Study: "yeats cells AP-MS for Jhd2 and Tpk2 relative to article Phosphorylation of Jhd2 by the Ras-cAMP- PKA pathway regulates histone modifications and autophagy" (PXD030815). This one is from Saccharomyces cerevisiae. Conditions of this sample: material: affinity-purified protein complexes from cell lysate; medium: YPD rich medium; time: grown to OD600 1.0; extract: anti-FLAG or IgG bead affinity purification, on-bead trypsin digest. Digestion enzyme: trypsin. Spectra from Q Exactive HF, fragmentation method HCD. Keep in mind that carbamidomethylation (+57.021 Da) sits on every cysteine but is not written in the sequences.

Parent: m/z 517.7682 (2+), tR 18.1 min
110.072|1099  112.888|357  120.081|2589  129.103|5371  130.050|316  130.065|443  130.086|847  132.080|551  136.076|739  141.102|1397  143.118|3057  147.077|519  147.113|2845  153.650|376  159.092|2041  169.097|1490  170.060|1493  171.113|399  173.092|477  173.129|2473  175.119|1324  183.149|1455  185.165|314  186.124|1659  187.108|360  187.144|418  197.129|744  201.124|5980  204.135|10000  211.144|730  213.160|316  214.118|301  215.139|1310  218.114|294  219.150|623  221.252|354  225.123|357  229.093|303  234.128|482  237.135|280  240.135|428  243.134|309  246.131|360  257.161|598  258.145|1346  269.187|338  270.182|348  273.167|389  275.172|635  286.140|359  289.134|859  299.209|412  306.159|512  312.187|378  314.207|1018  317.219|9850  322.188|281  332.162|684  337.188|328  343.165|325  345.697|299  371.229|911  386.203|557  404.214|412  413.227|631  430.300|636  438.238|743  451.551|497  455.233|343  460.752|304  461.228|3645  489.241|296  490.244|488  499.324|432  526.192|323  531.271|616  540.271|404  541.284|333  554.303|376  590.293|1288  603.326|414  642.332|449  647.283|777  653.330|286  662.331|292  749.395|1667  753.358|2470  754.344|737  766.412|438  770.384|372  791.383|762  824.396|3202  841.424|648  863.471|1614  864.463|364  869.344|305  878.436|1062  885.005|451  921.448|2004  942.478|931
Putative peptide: LPAYWEQK
Posterior probability: 0.99
Modifications: none; Molecular formula: C50H71N11O13; Backbone bonds with an ion: 7 of 7; Protein: Cysteine--tRNA ligase (YNL247W, P53852); Residues whose order the peaks leave open: none
Ions assigned: 129.103 = y1-H2O | 461.228 = y7++ | 824.396 = y6 | 147.113 = y1 | 753.358 = y5 | 159.092 = immonium W | 921.448 = y7 | 183.149 = a2 | 258.145 = y2-NH3 | 590.293 = y4 | 130.086 = y1-NH3 | 647.283 = int PAYWE | 136.076 = immonium Y | 211.144 = b2 | 332.162 = int PAY | 275.172 = y2 | 257.161 = y2-H2O | 386.203 = y3-H2O | 404.214 = y3